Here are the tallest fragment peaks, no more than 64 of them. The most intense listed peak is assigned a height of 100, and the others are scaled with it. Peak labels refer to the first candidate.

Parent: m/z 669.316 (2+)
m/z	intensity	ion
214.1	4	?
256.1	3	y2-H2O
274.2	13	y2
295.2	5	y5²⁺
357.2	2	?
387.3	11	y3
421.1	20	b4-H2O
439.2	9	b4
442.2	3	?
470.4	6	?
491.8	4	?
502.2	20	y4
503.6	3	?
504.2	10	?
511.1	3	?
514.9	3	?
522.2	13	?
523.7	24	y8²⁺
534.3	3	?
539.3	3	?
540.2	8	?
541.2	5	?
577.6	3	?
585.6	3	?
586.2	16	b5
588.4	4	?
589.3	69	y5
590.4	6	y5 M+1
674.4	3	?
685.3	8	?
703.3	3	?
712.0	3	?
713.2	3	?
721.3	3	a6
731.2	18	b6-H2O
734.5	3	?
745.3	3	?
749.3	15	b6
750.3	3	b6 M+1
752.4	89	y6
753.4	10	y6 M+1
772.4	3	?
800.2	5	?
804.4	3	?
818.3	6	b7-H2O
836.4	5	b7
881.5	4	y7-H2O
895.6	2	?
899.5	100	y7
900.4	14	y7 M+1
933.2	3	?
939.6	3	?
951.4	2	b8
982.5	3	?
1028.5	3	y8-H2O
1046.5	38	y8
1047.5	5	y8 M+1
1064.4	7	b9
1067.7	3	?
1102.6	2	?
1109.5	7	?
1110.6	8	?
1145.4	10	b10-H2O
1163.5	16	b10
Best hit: GSFM[Oxidation]FYSDLVR 99%
PTMs: oxidation on M4; Explained intensity: 79%; Protein match: Hypoxanthine phosphoribosyltransferase (B9G79_03265, A0A1Z3N5I3); Precursor neutral mass: 1336.617 Da

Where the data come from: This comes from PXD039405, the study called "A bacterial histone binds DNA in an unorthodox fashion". Proteins were cut into peptides with trypsin. The spectra were recorded with CID fragmentation. MS2 resolution: low (0.5 m/z tolerance).